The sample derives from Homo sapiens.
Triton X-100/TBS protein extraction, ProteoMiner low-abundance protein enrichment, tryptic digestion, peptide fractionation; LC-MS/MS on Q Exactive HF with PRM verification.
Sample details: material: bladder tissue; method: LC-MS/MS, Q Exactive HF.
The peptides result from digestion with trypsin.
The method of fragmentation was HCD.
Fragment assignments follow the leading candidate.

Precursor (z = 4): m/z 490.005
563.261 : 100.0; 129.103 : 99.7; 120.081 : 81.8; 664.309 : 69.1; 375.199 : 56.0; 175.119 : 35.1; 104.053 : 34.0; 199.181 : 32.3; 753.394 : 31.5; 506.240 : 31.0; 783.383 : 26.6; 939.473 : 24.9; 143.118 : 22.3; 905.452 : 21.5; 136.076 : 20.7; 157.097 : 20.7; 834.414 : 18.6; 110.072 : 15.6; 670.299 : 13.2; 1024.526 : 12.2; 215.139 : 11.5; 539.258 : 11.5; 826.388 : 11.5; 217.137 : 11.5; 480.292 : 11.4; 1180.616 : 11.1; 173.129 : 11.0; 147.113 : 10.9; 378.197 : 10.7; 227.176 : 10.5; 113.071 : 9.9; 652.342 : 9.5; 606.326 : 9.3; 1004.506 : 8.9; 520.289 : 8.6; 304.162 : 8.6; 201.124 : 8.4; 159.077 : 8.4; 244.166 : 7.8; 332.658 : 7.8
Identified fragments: 175.119 (y1 +R); 304.162 (y2 +E); 375.199 (y3 +A); 506.240 (y4 +M); 563.261 (y5 +G); 664.309 (y6 +T); 332.658 (y6 2+); 834.414 (y8 +GI); 905.452 (y9 +A); 157.097 (b2 +GV); 826.388 (b8); 939.473 (b9 +I); 1180.616 (b12 +IAG); 129.103 (a2); 159.077 (int. TG); 173.129 (int. IS-CO); 199.181 (int. II-CO); 201.124 (int. IS); 215.139 (int. IT); 227.176 (int. II); 104.053 (immonium M); 110.072 (immonium H)
Peptide candidates:
1. GVMISHSNIIAGITGMAER | 99%
Mods: none
Cleavages seen: 12 of 18